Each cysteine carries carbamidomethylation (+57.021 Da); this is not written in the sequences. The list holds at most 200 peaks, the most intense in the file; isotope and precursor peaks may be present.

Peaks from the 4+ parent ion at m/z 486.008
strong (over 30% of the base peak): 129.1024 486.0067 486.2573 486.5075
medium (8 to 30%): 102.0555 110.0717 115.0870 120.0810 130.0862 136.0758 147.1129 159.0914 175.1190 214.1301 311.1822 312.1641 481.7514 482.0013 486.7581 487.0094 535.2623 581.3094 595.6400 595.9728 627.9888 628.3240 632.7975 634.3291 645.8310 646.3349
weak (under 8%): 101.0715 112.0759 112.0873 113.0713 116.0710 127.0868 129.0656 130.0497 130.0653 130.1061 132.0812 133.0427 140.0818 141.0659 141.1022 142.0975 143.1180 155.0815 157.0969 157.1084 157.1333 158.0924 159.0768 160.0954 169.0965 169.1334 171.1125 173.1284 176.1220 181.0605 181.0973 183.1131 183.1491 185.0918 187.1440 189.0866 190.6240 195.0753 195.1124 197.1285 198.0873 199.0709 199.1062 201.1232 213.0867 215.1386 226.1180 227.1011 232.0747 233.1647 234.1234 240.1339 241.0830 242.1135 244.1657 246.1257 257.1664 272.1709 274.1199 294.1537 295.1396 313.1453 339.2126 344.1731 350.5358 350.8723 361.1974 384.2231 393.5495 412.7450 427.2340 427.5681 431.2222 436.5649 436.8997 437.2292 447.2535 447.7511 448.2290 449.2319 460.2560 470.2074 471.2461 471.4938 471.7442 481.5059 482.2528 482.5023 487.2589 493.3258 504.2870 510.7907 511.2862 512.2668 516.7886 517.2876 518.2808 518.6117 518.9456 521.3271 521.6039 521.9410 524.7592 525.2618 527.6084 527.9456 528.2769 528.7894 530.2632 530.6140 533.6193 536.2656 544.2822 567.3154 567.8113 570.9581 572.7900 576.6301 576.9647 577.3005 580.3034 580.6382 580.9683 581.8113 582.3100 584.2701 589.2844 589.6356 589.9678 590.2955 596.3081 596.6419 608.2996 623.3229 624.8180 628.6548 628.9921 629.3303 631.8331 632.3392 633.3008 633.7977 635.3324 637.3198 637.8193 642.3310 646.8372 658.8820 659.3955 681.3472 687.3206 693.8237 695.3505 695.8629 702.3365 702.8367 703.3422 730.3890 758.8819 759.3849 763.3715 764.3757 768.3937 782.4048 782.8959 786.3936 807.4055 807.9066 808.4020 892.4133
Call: RGPPLRSEREEVSSWR
Confidence: 0.99
Chemical formula: C82H133N29O26
Explained intensity: 60%
Organism: Homo sapiens
Neutral mass: 1940.003 Da
Order not fixed by the main ion series: P4-R6
Peak identities: 175.1190 is y1, 361.1974 is y2, 448.2290 is y3, 535.2623 is y4, 634.3291 is y5, 763.3715 is y6, 892.4133 is y7, 524.7592 is y8^2, 589.2844 is y9^2, 632.7975 is y10^2, 544.2822 is y13^3, 576.6301 is y14^3, 595.6400 is y15^3, 214.1301 is b2, 311.1822 is b3, 339.2126 is b6^2, 447.2535 is b8^2, 350.5358 is b9^3, 393.5495 is b10^3, 436.5649 is b11^3, 527.6084 is b14^3, 589.6356 is b15^3, 157.1084 is y1-H2O, 158.0924 is y1-NH3, 344.1731 is y2-NH3, 702.3365 is y11-NH3^2, 758.8819 is y12-NH3^2, 807.4055 is y13-NH3^2, 294.1537 is b3-NH3, 504.2870 is b5-NH3, 516.7886 is b9-NH3^2, 581.3094 is b10-NH3^2, 645.8310 is b11-NH3^2, 481.5059 is precursor-H2O^4, 481.7514 is precursor-NH3^4, 486.0067 is precursor^4, 102.0555 is immonium E, 112.0873 is immonium R-NH3, 159.0914 is immonium W, 160.0954 is immonium W isotope, 176.1220 is y1 isotope, 350.8723 is b9^3 isotope, 436.8997 is b11^3 isotope, 447.7511 is b8^2 isotope, 449.2319 is y3 isotope, 482.0013 is precursor-NH3^4 isotope, 482.2528 is precursor-NH3^4 2nd isotope, 482.5023 is precursor-NH3^4 3rd isotope, 486.2573 is precursor^4 isotope, 486.5075 is precursor^4 2nd isotope, 486.7581 is precursor^4 3rd isotope, 517.2876 is b9-NH3^2 isotope, 525.2618 is y8^2 isotope, 527.9456 is b14^3 isotope, 528.2769 is b14^3 2nd isotope, 536.2656 is y4 isotope, 576.9647 is y14^3 isotope, 577.3005 is y14^3 2nd isotope, 581.8113 is b10-NH3^2 isotope, 582.3100 is b10-NH3^2 2nd isotope, 589.9678 is b15^3 isotope, 595.9728 is y15^3 isotope, 596.3081 is y15^3 2nd isotope, 596.6419 is y15^3 3rd isotope, 633.3008 is y10^2 isotope, 633.7977 is y10^2 2nd isotope, 635.3324 is y5 isotope, 646.3349 is b11-NH3^2 isotope, 646.8372 is b11-NH3^2 2nd isotope, 702.8367 is y11-NH3^2 isotope, 703.3422 is y11-NH3^2 2nd isotope, 759.3849 is y12-NH3^2 isotope, 764.3757 is y6 isotope, 807.9066 is y13-NH3^2 isotope, 808.4020 is y13-NH3^2 2nd isotope

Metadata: Sample source (organism): Homo sapiens. Recorded for this sample: strain: ZR-75-1; material: cultured breast cancer cells; health: breast carcinoma cell line; method: label-free LC-MS/MS, Q Exactive. The digestion used trypsin. Fragmentation type: HCD.